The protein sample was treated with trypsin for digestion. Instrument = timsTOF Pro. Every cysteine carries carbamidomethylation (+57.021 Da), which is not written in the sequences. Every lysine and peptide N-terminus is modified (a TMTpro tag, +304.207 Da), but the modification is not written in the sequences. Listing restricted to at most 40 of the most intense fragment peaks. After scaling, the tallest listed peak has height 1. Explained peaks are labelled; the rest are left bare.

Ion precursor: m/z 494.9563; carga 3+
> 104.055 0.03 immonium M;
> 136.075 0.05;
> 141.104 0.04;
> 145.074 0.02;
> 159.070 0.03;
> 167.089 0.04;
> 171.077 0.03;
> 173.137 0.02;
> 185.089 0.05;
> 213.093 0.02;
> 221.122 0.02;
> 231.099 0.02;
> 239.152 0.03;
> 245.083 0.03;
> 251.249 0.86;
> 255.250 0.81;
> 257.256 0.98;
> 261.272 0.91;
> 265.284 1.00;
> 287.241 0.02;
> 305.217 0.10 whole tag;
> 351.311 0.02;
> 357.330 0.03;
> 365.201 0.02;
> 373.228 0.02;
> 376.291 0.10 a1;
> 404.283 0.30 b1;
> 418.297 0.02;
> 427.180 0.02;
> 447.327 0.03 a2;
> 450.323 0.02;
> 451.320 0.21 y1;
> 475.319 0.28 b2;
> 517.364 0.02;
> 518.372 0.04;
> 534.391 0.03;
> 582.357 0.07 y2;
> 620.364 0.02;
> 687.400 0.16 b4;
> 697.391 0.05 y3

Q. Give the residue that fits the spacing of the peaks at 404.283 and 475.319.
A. A difference of 71.036 is observed; it matches alanine (A), residue mass 71.037.

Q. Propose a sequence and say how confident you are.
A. VAPDVDMK (almost certain)

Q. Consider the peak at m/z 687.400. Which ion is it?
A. The signal at m/z 687.400 corresponds to b4, namely the first 4 residues (VAPD), charge 1+.

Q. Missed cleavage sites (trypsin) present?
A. None were missed.